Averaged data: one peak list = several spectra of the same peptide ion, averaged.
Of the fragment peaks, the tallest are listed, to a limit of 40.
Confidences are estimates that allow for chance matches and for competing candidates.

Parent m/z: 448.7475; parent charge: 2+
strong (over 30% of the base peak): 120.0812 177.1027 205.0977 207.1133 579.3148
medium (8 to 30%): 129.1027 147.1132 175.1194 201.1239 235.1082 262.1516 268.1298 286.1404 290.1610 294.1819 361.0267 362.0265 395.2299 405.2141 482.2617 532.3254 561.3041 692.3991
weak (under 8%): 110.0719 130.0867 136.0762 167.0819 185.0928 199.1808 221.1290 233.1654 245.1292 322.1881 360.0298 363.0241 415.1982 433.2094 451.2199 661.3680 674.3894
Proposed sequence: GFLPSTFK
Est. probability: 0.99
Mods: none | Molecular formula: C44H65N9O11 | Theoretical neutral mass: 895.4804 Da | Cleavages seen: 6 of 7
Ion assignments: 120.08 imm. F; 129.10 y1-H2O; 130.09 y1-NH3; 147.11 y1; 167.08 internal PS-H2O; 177.10 a2; 185.09 internal PS; 205.10 b2; 268.13 internal PST-H2O; 286.14 internal PST; 290.16 y5++; 294.18 y2; 395.23 y3; 433.21 internal PSTF; 482.26 y4; 561.30 y5-H2O; 579.31 y5; 674.39 y6-H2O; 692.40 y6

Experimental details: The sample is from Escherichia coli. For these spectra the fragmentation method was HCD.